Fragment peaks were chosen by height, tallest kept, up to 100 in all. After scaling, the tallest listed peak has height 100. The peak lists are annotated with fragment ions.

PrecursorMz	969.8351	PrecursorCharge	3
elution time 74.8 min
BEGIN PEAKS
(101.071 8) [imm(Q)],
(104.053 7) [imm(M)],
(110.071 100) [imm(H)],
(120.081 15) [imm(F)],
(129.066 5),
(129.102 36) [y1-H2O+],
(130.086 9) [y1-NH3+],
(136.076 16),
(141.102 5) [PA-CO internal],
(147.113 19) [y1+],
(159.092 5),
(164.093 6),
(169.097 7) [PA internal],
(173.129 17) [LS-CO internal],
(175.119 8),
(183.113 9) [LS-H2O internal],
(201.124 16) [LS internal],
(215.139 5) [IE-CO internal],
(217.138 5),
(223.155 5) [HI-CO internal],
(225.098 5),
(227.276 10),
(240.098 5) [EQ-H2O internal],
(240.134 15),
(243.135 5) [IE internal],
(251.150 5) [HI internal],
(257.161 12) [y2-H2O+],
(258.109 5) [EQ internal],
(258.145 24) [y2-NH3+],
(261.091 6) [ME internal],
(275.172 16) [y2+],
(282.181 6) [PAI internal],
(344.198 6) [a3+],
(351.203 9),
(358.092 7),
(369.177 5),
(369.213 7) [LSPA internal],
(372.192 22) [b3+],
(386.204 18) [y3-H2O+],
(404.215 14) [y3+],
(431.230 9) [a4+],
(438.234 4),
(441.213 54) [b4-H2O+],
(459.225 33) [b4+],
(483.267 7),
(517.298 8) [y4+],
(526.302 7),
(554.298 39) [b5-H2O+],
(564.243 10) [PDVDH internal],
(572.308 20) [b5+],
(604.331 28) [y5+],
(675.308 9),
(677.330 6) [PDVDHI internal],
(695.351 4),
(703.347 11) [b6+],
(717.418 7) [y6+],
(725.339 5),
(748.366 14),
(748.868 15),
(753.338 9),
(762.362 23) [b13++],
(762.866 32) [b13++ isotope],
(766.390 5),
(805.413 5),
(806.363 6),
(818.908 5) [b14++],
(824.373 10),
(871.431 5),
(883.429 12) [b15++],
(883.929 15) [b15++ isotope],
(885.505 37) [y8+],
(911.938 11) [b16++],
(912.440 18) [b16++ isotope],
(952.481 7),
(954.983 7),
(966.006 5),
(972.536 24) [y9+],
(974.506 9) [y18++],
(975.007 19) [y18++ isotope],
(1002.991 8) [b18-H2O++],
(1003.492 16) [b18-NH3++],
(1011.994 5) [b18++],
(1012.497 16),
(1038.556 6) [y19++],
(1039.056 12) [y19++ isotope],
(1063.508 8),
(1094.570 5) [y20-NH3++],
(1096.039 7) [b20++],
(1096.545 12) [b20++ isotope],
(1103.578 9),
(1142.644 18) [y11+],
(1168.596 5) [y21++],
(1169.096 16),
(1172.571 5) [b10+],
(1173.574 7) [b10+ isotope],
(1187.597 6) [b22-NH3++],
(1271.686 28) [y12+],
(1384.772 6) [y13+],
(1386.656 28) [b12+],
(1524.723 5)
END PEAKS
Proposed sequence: [Gln->pyro-Glu]-QFLSLMEKPDVDHIEGLSPAISIEQK
P(correct): 99%
Could also be: -
Mods: cyclisation to pyroglutamate on the N-terminus; Intensity explained: 79%; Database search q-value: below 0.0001; Order taken from the database: Q1-L3, P9-D10, V11-D12, P19-A20

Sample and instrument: Proteins were digested with trypsin. The technique used to fragment the peptides was HCD.